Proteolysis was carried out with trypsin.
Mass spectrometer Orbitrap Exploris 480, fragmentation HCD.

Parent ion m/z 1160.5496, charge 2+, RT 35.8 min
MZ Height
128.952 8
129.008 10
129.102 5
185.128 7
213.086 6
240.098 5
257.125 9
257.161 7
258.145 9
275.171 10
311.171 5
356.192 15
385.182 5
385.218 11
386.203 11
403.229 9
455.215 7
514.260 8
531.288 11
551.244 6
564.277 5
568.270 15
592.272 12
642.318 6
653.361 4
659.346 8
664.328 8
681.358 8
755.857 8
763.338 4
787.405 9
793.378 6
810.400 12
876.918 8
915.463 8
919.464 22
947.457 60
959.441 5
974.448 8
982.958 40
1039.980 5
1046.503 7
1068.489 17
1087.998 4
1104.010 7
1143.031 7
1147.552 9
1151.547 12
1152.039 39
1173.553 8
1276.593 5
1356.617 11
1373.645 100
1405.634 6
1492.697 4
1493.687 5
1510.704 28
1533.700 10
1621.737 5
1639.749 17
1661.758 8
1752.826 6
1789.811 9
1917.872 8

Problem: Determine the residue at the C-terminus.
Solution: Residue: lysine (K).

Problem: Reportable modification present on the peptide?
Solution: No, none.

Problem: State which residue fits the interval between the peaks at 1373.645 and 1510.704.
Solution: Between the peaks lies a gap of 137.059, matching histidine (H), for which the residue mass is 137.059.

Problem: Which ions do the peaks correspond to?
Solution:
275.171,y2
403.229,y3
531.288,y4
659.346,y5
787.405,y6
915.463,y7
1046.503,y8
1147.552,y9
1276.593,y10
1373.645,y11
1510.704,y12
755.857,y12^2
1639.749,y13
1752.826,y14
876.918,y14^2
982.958,y16^2
1039.980,y17^2
1068.489,y18^2
1104.010,y19^2
185.128,b2
356.192,b4
568.270,b6
681.358,b7
810.400,b8
947.457,b9
1173.553,b11
1405.634,b13
1533.700,b14
1661.758,b15
1789.811,b16
1917.872,b17
959.441,b17^2
129.102,y1-18
257.161,y2-18
258.145,y2-17
385.218,y3-18
386.203,y3-17
514.260,y4-17
642.318,y5-17
1356.617,y11-17
1492.697,y12-18
1493.687,y12-17
1621.737,y13-18
974.448,y16-17^2
551.244,b6-17
664.328,b7-17
793.378,b8-17
653.361,a7
919.464,a9
1151.547,prec-18^2
1152.039,prec-17^2
213.086,PD internal
257.125,QQ internal
385.182,QQQ internal
455.215,PDIE internal
592.272,PDIEH internal

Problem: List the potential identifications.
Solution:
1. LAGNPDIEHPETMQQQQQQK (99%)

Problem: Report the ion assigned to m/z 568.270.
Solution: m/z 568.270: b6, the first 6 residues (LAGNPD), charge 1+.

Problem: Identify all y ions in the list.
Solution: y2, y3, y4, y5, y6, y7, y8, y9, y10, y11, y12, y13, y14, y16, y17, y18 and y19.